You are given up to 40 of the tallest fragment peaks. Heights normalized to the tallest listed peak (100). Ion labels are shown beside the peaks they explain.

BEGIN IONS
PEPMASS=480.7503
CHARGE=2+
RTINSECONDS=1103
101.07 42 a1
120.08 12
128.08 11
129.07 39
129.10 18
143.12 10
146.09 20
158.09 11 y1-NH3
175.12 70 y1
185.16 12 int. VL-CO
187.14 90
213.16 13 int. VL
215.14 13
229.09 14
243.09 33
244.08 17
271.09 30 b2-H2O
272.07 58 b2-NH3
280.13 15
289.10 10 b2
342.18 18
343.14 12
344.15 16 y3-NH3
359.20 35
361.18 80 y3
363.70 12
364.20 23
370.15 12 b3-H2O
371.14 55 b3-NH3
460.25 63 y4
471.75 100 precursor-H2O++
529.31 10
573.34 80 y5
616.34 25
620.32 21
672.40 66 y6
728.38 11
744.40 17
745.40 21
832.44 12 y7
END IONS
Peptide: QC(cam)VLVGER
Certainty: confident, 99%
Formula: C39H69N13O13S; Source protein: von Willebrand factor (vwf, A0ABM3CDC4); Precursor neutral mass: 959.486 Da; Residues the ladder does not order: G6-E7

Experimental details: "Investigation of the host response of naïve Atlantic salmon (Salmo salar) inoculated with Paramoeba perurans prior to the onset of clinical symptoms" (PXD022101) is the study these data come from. The biological source of the sample is Salmo salar. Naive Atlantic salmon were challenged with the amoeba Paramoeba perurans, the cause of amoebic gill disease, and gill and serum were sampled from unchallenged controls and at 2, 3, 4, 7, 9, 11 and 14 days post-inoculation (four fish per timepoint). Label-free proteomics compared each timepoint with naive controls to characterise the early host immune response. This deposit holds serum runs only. Sample conditions: material: blood serum. Proteolytic enzyme: trypsin. The spectra come from Q Exactive, and fragmentation was by HCD.